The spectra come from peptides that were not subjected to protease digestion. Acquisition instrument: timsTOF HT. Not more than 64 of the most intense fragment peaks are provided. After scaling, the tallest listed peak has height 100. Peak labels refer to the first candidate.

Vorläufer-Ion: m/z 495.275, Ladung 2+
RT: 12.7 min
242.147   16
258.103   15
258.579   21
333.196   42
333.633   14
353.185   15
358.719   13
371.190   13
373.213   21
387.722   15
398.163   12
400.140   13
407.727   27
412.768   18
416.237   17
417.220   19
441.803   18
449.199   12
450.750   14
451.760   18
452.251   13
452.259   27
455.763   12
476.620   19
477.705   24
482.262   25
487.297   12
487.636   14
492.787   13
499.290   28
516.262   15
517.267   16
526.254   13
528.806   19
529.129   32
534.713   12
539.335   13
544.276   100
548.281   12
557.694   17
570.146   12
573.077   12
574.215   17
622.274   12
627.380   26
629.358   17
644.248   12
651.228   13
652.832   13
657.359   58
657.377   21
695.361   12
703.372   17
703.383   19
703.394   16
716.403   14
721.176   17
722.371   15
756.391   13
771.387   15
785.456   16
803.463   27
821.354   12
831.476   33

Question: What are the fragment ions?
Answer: y(2) (333.196), y(5) (703.372), y(6) (831.476), y(6)^2 (416.237), y(7)^2 (451.760), b(5) (544.276), b(6) (657.359), b(7) (785.456), y(6)-17^2 (407.727), int. KEQI (499.290)

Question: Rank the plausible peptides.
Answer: SAKEQIKW, probability 0.99

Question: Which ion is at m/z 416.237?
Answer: What appears at m/z 416.237 is y(6)^2, namely the last 6 residues (KEQIKW), charge 2+.